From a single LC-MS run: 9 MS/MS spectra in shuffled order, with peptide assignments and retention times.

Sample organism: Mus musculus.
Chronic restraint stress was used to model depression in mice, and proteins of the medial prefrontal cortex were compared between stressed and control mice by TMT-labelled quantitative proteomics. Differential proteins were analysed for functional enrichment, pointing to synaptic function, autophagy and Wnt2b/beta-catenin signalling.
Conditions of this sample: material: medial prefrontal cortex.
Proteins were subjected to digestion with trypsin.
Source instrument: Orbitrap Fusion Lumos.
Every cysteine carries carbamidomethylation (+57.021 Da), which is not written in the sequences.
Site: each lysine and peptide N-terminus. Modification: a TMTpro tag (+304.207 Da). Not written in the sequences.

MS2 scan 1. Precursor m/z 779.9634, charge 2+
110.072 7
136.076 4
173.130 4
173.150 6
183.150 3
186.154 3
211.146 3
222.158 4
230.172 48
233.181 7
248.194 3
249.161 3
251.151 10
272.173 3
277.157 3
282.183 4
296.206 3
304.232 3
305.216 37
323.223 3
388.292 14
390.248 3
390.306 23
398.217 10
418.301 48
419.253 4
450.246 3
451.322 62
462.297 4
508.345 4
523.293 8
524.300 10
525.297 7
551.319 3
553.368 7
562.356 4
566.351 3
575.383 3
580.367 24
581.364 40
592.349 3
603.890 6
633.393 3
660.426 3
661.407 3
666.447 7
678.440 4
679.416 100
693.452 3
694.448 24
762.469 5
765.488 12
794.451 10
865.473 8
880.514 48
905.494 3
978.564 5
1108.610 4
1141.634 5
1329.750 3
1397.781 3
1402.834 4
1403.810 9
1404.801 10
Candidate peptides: {"LYLADPMK": 0.99}
Explained peaks: 136.08 -> imm Y; 249.16 -> int. YL-CO; 277.16 -> int. YL; 305.22 -> cleaved tag; 390.31 -> a1; 418.30 -> b1; 451.32 -> y1; 553.37 -> a2; 581.36 -> b2; 661.41 -> y3-H2O; 666.45 -> a3; 679.42 -> y3; 694.45 -> b3; 765.49 -> b4; 794.45 -> y4; 865.47 -> y5; 880.51 -> b5; 978.56 -> y6; 1108.61 -> b7; 1141.63 -> y7
Retention time: 45.1 min

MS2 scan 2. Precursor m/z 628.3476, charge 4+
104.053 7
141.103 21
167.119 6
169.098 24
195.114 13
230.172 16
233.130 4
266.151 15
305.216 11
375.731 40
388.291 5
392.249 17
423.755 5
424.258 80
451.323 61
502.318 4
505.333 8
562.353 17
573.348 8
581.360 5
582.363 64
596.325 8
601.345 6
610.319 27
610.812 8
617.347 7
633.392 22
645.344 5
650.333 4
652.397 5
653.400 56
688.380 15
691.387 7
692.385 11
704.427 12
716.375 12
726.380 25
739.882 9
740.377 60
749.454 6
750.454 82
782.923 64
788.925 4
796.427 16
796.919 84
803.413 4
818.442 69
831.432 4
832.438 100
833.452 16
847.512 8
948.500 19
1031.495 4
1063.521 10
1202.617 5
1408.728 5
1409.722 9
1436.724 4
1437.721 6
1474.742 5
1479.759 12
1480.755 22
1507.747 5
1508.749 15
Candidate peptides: {"SIGAAEDDRPYLAPPAMK": 0.99}
Explained peaks: 104.05 -> imm M; 141.10 -> int. AP-CO; 167.12 -> int. PP-CO; 169.10 -> int. AP; 195.11 -> int. PP; 266.15 -> int. APP; 305.22 -> cleaved tag; 375.73 -> y4++; 392.25 -> b1; 424.26 -> y5++; 451.32 -> y1; 505.33 -> b2; 562.35 -> b3; 582.36 -> y2; 610.32 -> b9++; 633.39 -> b4; 653.40 -> y3; 704.43 -> b5; 740.38 -> b11++; 750.45 -> y4; 796.92 -> b12++; 832.44 -> b13++; 847.51 -> y5; 948.50 -> b7; 1063.52 -> b8; 1479.76 -> b11
Retention time: 37.3 min

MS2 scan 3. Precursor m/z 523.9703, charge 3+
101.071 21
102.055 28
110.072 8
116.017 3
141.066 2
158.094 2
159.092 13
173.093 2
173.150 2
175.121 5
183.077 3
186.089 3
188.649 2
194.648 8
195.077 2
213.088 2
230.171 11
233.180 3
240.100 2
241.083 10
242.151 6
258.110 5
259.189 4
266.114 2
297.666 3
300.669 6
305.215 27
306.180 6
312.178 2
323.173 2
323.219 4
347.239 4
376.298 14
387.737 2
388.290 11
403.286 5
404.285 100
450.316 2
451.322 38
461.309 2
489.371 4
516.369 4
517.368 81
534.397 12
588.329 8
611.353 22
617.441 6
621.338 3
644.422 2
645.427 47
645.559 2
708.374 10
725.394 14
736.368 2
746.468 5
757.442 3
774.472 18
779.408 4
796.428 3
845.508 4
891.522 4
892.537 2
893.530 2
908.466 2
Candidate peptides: {"VLQEANCK": 0.99}
Explained peaks: 101.07 -> imm Q; 102.06 -> imm E; 158.09 -> int. AN-CO; 186.09 -> int. AN; 240.10 -> int. QE-H2O; 242.15 -> int. LQ; 258.11 -> int. QE; 297.67 -> y2-NH3++; 305.22 -> cleaved tag; 306.18 -> y2++; 404.29 -> b1; 451.32 -> y1; 489.37 -> a2; 517.37 -> b2; 611.35 -> y2; 645.43 -> b3; 708.37 -> y3-NH3; 725.39 -> y3; 757.44 -> b4-NH3; 774.47 -> b4; 779.41 -> y4-NH3; 796.43 -> y4; 845.51 -> b5
Retention time: 29.6 min

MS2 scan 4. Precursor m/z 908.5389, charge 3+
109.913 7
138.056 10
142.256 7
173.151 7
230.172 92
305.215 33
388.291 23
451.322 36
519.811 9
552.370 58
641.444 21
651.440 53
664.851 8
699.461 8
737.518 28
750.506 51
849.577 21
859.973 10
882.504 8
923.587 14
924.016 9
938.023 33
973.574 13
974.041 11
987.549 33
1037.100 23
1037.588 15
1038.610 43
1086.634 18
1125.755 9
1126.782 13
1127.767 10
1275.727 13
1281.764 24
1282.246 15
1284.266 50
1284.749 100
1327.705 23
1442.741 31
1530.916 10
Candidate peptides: {"KGEDSSDDKVVVTK": 0.99}
Explained peaks: 305.22 -> cleaved tag; 451.32 -> y1; 519.81 -> b4++; 552.37 -> y2; 641.44 -> y6++; 651.44 -> y3; 737.52 -> b1; 750.51 -> y4; 849.58 -> y5; 923.59 -> b3; 938.02 -> b9++; 987.55 -> b10++; 1037.10 -> b11++; 1038.61 -> b4; 1086.63 -> b12++; 1327.71 -> b7; 1442.74 -> b8
Retention time: 26.5 min

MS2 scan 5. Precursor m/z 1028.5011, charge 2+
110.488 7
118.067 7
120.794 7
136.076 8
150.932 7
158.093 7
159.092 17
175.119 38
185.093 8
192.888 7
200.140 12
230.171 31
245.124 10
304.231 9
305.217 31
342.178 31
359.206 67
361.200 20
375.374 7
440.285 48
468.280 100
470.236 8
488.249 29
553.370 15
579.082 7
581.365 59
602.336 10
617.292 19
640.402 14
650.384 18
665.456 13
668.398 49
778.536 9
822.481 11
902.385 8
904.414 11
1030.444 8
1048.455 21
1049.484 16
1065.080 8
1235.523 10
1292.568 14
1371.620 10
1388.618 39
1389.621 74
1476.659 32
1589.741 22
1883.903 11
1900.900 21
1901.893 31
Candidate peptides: {"YLSPGWGSASEEEPSR": 0.99}
Explained peaks: 136.08 -> imm Y; 158.09 -> y1-NH3; 159.09 -> imm W; 175.12 -> y1; 185.09 -> int. SP; 245.12 -> y2-NH3; 305.22 -> cleaved tag; 342.18 -> y3-NH3; 359.21 -> y3; 440.29 -> a1; 468.28 -> b1; 470.24 -> y4-H2O; 488.25 -> y4; 553.37 -> a2; 581.37 -> b2; 617.29 -> y5; 640.40 -> a3; 650.38 -> b3-H2O; 668.40 -> b3; 822.48 -> b5; 904.41 -> y8; 1030.44 -> y10-H2O; 1048.46 -> y10; 1388.62 -> y13
Retention time: 38.6 min

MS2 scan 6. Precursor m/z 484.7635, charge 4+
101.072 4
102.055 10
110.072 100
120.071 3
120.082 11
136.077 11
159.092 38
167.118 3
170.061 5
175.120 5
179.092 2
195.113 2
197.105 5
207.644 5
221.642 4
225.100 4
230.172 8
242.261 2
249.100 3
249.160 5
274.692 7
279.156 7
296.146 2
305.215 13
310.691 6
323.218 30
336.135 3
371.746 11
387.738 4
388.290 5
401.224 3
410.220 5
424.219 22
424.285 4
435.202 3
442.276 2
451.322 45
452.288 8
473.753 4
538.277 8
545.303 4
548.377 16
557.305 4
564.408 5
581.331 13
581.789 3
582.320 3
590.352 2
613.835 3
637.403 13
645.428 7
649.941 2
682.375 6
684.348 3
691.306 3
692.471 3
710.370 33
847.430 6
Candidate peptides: {"FEEHVESHWK": 0.99}
Explained peaks: 102.06 -> imm E; 110.07 -> imm H; 120.08 -> imm F; 159.09 -> imm W; 197.11 -> int. SH-CO; 225.10 -> int. SH; 305.22 -> cleaved tag; 310.69 -> y2-NH3++; 387.74 -> y3++; 424.22 -> b4++; 424.29 -> a1; 451.32 -> y1; 452.29 -> b1; 473.75 -> b5++; 538.28 -> b6++; 545.30 -> y6++; 581.33 -> b2; 581.79 -> b7++; 613.84 -> y7++; 637.40 -> y2; 682.38 -> a3; 710.37 -> b3; 847.43 -> b4
Retention time: 30.5 min

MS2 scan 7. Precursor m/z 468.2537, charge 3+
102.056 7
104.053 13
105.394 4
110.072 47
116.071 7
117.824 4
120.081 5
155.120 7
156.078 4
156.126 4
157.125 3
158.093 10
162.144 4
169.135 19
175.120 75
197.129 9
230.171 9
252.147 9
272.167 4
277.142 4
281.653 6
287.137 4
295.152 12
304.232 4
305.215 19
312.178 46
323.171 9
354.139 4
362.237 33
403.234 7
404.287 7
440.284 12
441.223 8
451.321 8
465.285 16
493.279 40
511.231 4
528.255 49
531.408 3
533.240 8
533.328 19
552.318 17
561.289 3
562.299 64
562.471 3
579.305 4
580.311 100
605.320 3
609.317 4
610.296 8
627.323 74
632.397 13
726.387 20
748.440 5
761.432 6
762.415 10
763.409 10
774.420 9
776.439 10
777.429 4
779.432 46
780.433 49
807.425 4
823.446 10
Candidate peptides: {"GMSPVVSEHR": 0.99}
Explained peaks: 102.06 -> imm E; 104.05 -> imm M; 110.07 -> imm H; 158.09 -> y1-NH3; 169.14 -> int. PV-CO; 175.12 -> y1; 197.13 -> int. PV; 295.15 -> y2-NH3; 305.22 -> cleaved tag; 312.18 -> y2; 362.24 -> b1; 441.22 -> y3; 465.29 -> a2; 493.28 -> b2; 511.23 -> y4-NH3; 528.26 -> y4; 552.32 -> a3; 562.30 -> b3-H2O; 580.31 -> b3; 609.32 -> y5-H2O; 610.30 -> y5-NH3; 627.32 -> y5; 726.39 -> y6; 748.44 -> a5; 776.44 -> b5; 823.45 -> y7
Retention time: 22.3 min

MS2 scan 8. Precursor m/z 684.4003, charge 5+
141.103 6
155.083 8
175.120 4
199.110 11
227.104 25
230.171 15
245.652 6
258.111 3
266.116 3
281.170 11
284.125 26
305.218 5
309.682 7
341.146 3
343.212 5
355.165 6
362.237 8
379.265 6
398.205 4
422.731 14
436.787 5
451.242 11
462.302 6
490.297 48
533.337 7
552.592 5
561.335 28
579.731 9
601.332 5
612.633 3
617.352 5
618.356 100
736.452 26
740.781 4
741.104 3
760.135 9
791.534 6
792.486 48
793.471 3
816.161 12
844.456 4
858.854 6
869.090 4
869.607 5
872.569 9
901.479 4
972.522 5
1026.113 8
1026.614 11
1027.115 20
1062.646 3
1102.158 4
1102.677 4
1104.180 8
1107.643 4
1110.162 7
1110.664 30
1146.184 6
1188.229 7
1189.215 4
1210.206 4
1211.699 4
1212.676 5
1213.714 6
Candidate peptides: {"GQAGPEGAAPAPEEDKKPKPAR": 0.99}
Explained peaks: 155.08 -> int. GP; 175.12 -> y1; 199.11 -> int. PE-CO; 227.10 -> int. PE; 258.11 -> int. EGA; 266.12 -> int. GPE-H2O; 284.13 -> int. GPE; 305.22 -> cleaved tag; 341.15 -> int. GPEG; 343.21 -> y3; 355.17 -> int. AGPE; 362.24 -> b1; 436.79 -> y5++; 462.30 -> a2; 490.30 -> b2; 533.34 -> a3; 561.34 -> b3; 579.73 -> y7+++; 601.33 -> b4-NH3; 618.36 -> b4; 736.45 -> y11+++; 760.14 -> y12+++; 792.49 -> y13+++; 816.16 -> y14+++; 844.46 -> b6; 858.85 -> y16+++; 869.09 -> y7++; 872.57 -> y5; 901.48 -> b7; 972.52 -> b8; 1104.18 -> y11++; 1188.23 -> y13++
Retention time: 22.5 min

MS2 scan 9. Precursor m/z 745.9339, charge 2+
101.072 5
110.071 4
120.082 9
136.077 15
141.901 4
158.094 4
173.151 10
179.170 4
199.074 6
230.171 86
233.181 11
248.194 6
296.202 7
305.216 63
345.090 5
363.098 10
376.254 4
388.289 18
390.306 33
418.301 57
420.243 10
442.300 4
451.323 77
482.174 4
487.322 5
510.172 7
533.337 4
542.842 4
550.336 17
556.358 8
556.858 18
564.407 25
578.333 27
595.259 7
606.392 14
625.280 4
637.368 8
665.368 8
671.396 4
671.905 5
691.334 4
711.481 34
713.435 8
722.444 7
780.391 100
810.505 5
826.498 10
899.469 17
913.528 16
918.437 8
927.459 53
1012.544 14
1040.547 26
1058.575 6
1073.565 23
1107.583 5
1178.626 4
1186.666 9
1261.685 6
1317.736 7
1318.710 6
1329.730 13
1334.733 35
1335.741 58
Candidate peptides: {"LCSDFLK": 0.99}
Explained peaks: 120.08 -> imm F; 305.22 -> cleaved tag; 345.09 -> int. CSD-H2O; 363.10 -> int. CSD; 390.31 -> a1; 418.30 -> b1; 451.32 -> y1; 510.17 -> int. CSDF; 550.34 -> a2; 564.41 -> y2; 578.33 -> b2; 637.37 -> a3; 665.37 -> b3; 711.48 -> y3; 780.39 -> b4; 826.50 -> y4; 899.47 -> a5; 913.53 -> y5; 927.46 -> b5; 1040.55 -> b6; 1073.57 -> y6
Retention time: 43.6 min